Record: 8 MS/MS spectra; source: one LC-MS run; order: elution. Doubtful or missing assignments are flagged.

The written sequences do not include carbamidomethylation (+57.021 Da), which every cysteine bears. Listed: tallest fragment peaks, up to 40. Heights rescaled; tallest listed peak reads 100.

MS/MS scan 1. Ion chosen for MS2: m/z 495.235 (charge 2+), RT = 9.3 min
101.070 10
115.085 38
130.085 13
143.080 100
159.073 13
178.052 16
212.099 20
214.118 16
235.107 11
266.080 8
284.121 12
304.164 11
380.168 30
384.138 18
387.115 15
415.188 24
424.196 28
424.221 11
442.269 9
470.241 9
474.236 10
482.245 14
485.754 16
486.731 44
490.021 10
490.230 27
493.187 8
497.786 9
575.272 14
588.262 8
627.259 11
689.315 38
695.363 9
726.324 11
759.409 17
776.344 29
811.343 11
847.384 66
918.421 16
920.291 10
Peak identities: 588.262 is y4, 689.315 is y5 +T, 776.344 is y6 +S, 847.384 is y7 +A, 424.196 is y7++, 918.421 is y8 +A, 143.080 is b2 +AA, 214.118 is b3 +A, 130.085 is y1-NH3, 380.168 is y6-NH3++, 415.188 is y7-H2O++, 115.085 is a2
Leading candidate: AAASTDYYK, 90%
Modified residues: none; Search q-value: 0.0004

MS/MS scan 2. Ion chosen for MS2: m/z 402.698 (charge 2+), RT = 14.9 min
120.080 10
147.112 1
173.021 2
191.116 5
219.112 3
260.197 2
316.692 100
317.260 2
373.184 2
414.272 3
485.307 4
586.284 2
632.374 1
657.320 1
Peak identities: 147.112 is y1 +K, 260.197 is y2 +L
Leading candidate: EPTCGLK, 90%
Modified residues: only the fixed ones; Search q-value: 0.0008

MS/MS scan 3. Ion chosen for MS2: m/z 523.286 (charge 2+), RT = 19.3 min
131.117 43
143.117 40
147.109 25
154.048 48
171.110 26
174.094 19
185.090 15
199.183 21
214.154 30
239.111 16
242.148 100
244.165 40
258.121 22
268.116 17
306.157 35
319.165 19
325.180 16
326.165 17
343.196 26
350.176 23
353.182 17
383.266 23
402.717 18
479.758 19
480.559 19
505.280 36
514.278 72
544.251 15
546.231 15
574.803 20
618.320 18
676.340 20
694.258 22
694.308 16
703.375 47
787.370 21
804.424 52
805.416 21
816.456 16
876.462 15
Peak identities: 244.165 is y2 +PK, 703.375 is y6, 804.424 is y7 +T, 402.717 is y7++, 242.148 is b2 +LQ, 343.196 is b3 +T, 326.165 is b3-NH3, 214.154 is a2, 514.278 is parent-H2O++
Leading candidate: LQTPNTFPK, 30%

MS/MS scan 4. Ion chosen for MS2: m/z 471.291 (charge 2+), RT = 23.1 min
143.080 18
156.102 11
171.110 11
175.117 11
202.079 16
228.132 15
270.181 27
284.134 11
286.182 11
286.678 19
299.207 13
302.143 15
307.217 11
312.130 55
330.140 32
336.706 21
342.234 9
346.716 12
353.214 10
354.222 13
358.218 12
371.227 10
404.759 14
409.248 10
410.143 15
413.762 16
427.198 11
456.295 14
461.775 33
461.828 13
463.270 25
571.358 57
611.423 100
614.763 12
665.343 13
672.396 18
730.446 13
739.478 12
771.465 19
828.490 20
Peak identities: no assignments
Leading candidate: no reliable match

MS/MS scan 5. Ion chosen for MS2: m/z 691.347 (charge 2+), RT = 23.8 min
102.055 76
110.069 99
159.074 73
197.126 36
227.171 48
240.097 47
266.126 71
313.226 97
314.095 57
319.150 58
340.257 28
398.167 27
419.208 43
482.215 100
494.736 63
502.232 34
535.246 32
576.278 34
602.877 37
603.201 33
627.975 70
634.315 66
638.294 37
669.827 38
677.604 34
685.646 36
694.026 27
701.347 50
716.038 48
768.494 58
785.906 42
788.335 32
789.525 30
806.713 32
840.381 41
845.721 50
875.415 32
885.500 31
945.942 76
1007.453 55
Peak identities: no assignments
Leading candidate: no confident match

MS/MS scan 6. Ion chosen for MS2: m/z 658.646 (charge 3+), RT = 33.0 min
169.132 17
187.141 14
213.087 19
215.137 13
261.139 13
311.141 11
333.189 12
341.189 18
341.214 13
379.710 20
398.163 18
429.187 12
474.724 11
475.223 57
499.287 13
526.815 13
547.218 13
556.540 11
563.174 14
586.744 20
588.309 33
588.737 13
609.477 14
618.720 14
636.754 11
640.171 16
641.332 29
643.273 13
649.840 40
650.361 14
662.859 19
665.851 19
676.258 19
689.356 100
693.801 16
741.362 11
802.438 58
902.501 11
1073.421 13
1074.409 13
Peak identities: no assignments
Leading candidate: unassigned

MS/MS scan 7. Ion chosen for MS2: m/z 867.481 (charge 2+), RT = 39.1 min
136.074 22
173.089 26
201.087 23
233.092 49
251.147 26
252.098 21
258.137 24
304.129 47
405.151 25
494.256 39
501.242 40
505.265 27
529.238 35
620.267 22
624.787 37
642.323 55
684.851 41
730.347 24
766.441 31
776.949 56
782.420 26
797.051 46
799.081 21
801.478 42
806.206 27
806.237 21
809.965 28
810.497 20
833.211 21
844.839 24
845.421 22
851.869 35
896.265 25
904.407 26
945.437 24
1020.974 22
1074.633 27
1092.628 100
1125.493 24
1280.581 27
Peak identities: no assignments
Leading candidate: no reliable match

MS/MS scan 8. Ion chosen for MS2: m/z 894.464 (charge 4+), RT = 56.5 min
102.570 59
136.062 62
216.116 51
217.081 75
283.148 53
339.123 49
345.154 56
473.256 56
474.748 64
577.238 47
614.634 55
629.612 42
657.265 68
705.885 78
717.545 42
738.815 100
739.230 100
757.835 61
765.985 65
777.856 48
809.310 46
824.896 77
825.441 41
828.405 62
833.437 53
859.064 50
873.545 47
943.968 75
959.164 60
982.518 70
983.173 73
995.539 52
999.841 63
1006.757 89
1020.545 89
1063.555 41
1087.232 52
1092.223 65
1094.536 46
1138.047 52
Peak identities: no assignments
Leading candidate: none found

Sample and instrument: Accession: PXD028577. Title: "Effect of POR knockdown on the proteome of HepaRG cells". Organism(s): Homo sapiens. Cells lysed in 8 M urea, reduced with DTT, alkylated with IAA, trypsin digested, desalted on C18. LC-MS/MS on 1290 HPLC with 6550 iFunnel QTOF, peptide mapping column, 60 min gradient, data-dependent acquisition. Conditions of this sample: strain: HepaRG; material: differentiated HepaRG cells. Enzyme used for proteolysis: trypsin. The peptides were measured on 6550 iFunnel Q-TOF LC/MS.